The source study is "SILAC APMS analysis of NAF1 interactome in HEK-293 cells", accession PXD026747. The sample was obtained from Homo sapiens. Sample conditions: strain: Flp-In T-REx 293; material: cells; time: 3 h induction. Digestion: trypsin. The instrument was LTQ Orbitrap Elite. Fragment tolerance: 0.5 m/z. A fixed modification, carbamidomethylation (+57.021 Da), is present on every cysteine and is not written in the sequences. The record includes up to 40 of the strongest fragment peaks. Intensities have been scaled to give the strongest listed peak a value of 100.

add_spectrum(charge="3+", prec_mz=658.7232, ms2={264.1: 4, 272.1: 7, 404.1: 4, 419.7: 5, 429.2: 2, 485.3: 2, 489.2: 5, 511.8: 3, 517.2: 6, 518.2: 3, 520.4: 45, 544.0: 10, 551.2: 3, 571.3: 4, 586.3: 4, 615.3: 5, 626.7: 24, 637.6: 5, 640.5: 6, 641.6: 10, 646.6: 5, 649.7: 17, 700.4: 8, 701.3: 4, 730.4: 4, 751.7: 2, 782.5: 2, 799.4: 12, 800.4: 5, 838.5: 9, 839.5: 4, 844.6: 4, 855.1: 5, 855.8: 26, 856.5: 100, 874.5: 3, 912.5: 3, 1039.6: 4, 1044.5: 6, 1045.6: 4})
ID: unidentified